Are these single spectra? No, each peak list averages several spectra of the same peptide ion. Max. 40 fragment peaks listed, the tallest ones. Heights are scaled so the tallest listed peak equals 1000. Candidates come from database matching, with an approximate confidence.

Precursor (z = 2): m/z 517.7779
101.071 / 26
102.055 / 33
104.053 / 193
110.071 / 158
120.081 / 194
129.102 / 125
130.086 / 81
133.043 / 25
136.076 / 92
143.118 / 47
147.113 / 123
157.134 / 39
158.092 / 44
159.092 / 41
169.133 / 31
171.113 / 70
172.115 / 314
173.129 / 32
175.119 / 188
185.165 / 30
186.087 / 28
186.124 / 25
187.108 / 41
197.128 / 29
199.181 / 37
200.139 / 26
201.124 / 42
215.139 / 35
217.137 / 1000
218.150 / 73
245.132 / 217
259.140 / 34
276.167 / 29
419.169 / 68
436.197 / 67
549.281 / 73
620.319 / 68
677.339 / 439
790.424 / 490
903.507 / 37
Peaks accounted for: y1 +R = 175.119; y2 +T = 276.167; y3 +C[Carbamidomethyl] = 436.197; y4 +I = 549.281; y5 +A = 620.319; y6 +G = 677.339; y7 +L = 790.424; y8 +I = 903.507; b2 +MI = 245.132; y1-NH3 = 158.092; y2-NH3 = 259.140; y3-NH3 = 419.169; a2 = 217.137; internal-LG-CO = 143.118; internal-LG = 171.113; imm M = 104.053; imm C(cam) = 133.043
Rank 1: MILGAIC[Carbamidomethyl]TR [very high]
Modified residues: carbamidomethylation on C7
Elemental formula: C43H79N13O12S2
Intensity explained: 65%
Bonds covered: 8 of 8
Stretches of unproven order: none

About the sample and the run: The sample analysed here came from Escherichia coli. The fragments were produced by HCD.